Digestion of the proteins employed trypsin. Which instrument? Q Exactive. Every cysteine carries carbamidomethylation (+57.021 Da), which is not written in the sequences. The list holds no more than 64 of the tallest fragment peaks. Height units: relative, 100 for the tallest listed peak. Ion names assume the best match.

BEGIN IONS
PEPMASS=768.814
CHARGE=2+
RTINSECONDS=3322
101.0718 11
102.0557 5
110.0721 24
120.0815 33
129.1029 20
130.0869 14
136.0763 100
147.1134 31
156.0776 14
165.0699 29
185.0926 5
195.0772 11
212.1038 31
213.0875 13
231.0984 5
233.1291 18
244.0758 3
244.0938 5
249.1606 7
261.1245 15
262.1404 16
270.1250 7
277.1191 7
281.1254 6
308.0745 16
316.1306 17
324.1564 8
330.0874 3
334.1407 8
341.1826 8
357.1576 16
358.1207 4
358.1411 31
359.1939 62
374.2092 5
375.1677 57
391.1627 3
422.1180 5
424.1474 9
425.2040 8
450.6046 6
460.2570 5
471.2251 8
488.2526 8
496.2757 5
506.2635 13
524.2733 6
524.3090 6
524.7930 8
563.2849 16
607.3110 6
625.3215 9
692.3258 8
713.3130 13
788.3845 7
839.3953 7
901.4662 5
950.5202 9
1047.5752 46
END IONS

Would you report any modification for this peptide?
Yes. Modification(s): oxidation on M1.

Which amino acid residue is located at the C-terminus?
The residue is lysine (K).

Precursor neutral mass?
1535.613 Da, which is the difference m/z − 1.00728 multiplied by 2.

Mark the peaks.
ion	m/z
y1	147.1134
y2	262.1404
y3	359.1939
y4	506.2635
y5	563.2849
y6	692.3258
y7	839.3953
b2	308.0745
b3	422.1180
y1-H2O	129.1029
y1-NH3	130.0869
y3-H2O	341.1826
y4-H2O	488.2526
b2-CH4SO	244.0758
b3-CH4SO	358.1207
FEG-H2O internal	316.1306
FEG internal	334.1407
NEF internal	391.1627
Imm-E	102.0557
Imm-F	120.0815

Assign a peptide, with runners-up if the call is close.
M[Oxidation]CNEFFEGFPDK - firm, 99%

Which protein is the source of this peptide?
Protein S100 (S100A4, F6UF75), residues 85 to 96.

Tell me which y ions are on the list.
y1, y2, y3, y4, y5, y6 and y7.